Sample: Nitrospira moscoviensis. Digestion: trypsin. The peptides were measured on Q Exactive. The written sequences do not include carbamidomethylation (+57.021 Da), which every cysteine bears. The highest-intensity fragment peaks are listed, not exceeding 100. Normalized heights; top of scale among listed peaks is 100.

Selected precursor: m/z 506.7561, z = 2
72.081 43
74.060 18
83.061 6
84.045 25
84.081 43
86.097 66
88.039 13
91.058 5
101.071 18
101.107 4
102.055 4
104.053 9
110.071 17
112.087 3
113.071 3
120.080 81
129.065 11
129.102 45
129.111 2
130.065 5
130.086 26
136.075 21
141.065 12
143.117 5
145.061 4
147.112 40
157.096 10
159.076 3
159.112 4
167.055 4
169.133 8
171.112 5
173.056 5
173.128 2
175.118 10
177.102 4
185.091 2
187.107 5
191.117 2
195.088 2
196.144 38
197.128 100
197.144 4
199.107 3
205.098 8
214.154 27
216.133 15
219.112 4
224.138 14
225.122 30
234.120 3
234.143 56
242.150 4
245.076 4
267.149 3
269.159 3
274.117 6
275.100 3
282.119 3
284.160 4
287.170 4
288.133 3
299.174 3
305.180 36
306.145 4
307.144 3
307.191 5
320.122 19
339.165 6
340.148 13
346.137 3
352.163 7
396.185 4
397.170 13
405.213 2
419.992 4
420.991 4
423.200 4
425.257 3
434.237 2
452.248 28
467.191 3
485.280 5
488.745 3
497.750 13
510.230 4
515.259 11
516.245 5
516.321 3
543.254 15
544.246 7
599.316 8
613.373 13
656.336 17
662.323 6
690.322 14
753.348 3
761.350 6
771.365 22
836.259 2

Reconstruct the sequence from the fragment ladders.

The precursor is at m/z 506.7561, its charge is 2+, and its neutral mass is 1011.498 Da.

Reading the y ions from the C-terminus, with water plus a proton (19.018) as the start:
y1 147.112: +128.094 = K
y2 234.143: +87.031 = S
y3 305.180: +71.037 = A
y4 452.248: +147.068 = F
y5 599.316: +147.068 = F
y6 656.336: +57.020 = G
y7 771.365: +115.029 = D
End of the y ladder to MH+: 241.14 = maybe L/I + Q; order not shown

Together the steps give [241.14]DGFFASK, with each open stretch written as its mass.

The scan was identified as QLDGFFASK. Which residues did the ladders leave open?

Gap 241.14 -> QL (241.143)
Whole peptide: calculated 1011.503 Da, measured 1011.498.

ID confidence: 99%
Fragment matches:
- y1 +K, 147.112
- y2 +S, 234.143
- y3 +A, 305.180
- y4 +F, 452.248
- y5 +F, 599.316
- y6 +G, 656.336
- y7 +D, 771.365
- b2 +QL, 242.150
- y1-H2O, 129.102
- y1-NH3, 130.086
- y2-H2O, 216.133
- y3-H2O, 287.170
- y4-H2O, 434.237
- y7-H2O, 753.348
- b2-H2O, 224.138
- b2-NH3, 225.122
- b3-H2O, 339.165
- b3-NH3, 340.148
- b4-H2O, 396.185
- b4-NH3, 397.170
- b5-H2O, 543.254
- b6-H2O, 690.322
- b7-H2O, 761.350
- a1, 101.071
- a2, 214.154
- parent-H2O^2, 497.750
- AS-H2O internal, 141.065
- DG-CO internal, 145.061
- AS internal, 159.076
- DG internal, 173.056
- FA-CO internal, 191.117
- FA internal, 219.112
- FAS-H2O internal, 288.133
- FAS internal, 306.145
- DGF internal, 320.122
- GFF internal, 352.163
- GFFA internal, 423.200
- DGFF internal, 467.191
- immonium Q-NH3, 84.045
- immonium K-NH3, 84.081
- immonium L/I, 86.097
- immonium D, 88.039
- immonium K, 101.107
- immonium F, 120.080